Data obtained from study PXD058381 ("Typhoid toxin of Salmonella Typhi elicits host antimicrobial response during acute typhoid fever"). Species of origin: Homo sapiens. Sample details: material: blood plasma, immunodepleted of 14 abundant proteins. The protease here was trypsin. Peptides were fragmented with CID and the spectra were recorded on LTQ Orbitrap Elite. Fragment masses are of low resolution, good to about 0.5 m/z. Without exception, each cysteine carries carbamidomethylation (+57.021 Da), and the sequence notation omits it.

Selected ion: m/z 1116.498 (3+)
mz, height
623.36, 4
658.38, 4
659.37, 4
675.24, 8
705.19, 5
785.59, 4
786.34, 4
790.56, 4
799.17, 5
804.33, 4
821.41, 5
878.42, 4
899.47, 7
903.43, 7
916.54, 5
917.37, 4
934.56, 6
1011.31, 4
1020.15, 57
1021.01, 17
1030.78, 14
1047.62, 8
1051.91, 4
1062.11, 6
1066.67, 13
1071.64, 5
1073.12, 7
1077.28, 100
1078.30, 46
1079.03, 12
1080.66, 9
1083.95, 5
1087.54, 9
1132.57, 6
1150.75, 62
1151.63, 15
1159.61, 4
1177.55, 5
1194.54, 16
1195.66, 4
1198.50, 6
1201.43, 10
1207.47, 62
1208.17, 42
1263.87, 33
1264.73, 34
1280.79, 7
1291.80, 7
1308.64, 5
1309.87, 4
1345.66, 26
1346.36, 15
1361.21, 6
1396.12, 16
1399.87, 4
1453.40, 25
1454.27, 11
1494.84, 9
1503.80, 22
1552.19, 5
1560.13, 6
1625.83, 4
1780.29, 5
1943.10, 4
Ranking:
  NPETDTYILFN[Deamidated]PWCEDDAVYLDNEKER	0.70
  NPETDTYILFNPWCEDDAVYLDNEKER at M+1	0.10
  something else	0.20
Deamidation and a 13C precursor both add about 1 Da.
Peak labels, assuming the first:
y17++: 1077.28
y19++: 1207.47
y18++: 1150.75
y16++: 1020.15
y20++: 1263.87
y21++: 1345.66
y22++: 1396.12
b10+: 1194.54
y8+: 1066.67
b9+: 1047.62
y5+: 675.24
y7+: 903.43
b11-H2O+: 1291.80
b8+: 934.56
b19-H2O++: 1132.57
b7+: 821.41
b10-NH3+: 1177.55
b8-H2O+: 916.54
y14++: 878.42
b7-NH3+: 804.33
y6+: 790.56
b10+ iso1: 1195.66